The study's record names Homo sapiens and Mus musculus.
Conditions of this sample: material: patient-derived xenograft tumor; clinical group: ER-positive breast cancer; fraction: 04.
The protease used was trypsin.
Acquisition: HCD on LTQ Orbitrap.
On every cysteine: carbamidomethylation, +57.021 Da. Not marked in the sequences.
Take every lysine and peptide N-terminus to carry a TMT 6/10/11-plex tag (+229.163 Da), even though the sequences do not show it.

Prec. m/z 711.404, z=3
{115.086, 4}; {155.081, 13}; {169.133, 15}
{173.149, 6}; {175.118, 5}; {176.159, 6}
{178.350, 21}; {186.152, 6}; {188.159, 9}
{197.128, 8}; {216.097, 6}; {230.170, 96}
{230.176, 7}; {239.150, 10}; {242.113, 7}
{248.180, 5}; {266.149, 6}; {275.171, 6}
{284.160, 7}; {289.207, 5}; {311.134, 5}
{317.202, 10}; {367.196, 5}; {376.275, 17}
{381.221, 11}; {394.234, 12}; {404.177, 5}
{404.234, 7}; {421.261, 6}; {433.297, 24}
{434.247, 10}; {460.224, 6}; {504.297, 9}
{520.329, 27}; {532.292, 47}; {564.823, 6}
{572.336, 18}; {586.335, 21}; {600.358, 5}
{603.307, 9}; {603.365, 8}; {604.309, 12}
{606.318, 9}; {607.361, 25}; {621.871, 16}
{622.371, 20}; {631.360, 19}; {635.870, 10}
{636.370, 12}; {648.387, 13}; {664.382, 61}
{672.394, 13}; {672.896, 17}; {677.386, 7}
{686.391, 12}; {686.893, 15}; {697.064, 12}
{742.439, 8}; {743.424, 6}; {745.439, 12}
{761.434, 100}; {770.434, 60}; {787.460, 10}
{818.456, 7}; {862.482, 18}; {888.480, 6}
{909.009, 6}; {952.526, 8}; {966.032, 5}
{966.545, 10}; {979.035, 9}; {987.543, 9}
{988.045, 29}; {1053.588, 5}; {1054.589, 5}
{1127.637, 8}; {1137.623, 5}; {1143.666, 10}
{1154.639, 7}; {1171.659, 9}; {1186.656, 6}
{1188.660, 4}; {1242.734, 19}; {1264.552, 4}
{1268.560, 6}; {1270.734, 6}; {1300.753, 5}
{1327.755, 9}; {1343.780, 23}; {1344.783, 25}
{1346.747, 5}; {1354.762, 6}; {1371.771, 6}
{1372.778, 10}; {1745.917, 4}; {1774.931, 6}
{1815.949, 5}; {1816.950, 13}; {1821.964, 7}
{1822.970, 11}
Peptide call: SSQVRPVSTVTPGSSGK
Reliability: confident
Close rivals: none in contention
PTMs: only the fixed ones; Matched intensity: 64%; Bond coverage: 13 of 16; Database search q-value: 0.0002; Protein: Treacle protein (Tcof1, O08784); Location: 443-459; Protein's organism: Mus musculus; Precursor neutral mass: 2131.190 Da
Ion assignments:
376.275,y1 +K
433.297,y2 +G
520.329,y3 +S
607.361,y4 +S
664.382,y5 +G
761.434,y6 +P
381.221,y6 2+
862.482,y7 +T
317.202,b1 +S
404.234,b2 +S
532.292,b3 +Q
631.360,b4 +V
787.460,b5 +R
394.234,b5 2+
1171.659,b9
586.335,b9 2+
1270.734,b10 +V
635.870,b10 2+
1371.771,b11 +T
686.391,b11 2+
743.424,y6-H2O
770.434,b5-NH3
434.247,b6-NH3 2+
1053.588,b8-NH3
1154.639,b9-NH3
1354.762,b11-NH3
677.386,b11-H2O 2+
289.207,a1
504.297,a3
603.365,a4
1143.666,a9
1242.734,a10
1343.780,a11
155.081,internal PG
169.133,internal PV-CO
197.128,internal PV
216.097,internal SQ
242.113,internal PGS
266.149,internal PVS-H2O
284.160,internal PVS
230.170,whole tag
636.370,b10 2+ isotope
686.893,b11 2+ isotope
1054.589,b8-NH3 isotope
1344.783,a11 isotope
1372.778,b11 isotope